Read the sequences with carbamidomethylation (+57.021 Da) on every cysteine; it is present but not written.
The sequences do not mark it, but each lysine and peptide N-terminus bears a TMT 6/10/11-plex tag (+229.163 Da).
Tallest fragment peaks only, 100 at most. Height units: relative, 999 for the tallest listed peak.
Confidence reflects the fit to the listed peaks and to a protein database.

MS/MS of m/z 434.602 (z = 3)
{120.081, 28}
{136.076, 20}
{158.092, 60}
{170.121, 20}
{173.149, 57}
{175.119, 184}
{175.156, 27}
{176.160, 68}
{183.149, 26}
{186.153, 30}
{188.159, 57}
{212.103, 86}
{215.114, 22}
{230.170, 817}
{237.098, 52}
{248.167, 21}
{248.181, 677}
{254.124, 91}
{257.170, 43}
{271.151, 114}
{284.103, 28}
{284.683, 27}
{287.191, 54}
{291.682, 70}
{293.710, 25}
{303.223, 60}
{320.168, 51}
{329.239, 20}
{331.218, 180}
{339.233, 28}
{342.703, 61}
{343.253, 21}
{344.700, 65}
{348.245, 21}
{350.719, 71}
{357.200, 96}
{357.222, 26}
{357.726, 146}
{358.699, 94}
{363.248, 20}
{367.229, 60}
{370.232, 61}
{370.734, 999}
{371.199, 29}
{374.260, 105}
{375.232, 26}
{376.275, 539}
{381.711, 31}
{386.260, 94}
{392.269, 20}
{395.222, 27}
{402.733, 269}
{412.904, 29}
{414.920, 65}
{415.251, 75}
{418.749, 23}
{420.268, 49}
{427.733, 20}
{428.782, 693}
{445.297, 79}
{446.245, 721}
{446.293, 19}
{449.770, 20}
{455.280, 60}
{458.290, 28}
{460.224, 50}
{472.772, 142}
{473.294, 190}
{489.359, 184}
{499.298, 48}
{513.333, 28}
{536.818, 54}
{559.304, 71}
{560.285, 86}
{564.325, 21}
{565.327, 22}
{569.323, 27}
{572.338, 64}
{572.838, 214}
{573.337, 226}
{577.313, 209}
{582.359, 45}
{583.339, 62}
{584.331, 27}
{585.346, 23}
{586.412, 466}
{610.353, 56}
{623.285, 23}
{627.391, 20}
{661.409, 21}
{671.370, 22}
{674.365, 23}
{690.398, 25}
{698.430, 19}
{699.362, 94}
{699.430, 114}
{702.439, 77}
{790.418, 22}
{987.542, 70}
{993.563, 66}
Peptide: TDNRPLK
Posterior probability: 0.99
Other contenders: -
Chemical formula: C51[13C]8H102N14[15N]2O16
Matched intensity: 38%
Bond coverage: 6 of 6
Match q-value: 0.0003
Protein: Bromodomain adjacent to zinc finger domain protein 2A (BAZ2A, Q9UIF9)
Protein positions: 688-694
Stretches of unproven order: none
Interpreted peaks: 376.275 y1 | 489.359 y2 | 586.412 y3 | 293.710 y3²⁺ | 428.782 y5²⁺ | 331.218 b1 | 446.245 b2 | 560.285 b3 | 358.699 b4²⁺ | 363.248 y4-NH3²⁺ | 420.268 y5-NH3²⁺ | 699.362 b4-NH3 | 303.223 a1 | 230.170 intact tag

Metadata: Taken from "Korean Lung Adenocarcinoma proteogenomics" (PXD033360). Derived from Homo sapiens. Recorded for this sample: material: lung tissue; clinical group: never-smoker lung adenocarcinoma without EGFR or ALK alteration; extract: tryptic peptides, high-pH reversed-phase fraction, global proteome; fraction: 21. Digest: trypsin. Note that the data were acquired on Q Exactive with HCD fragmentation.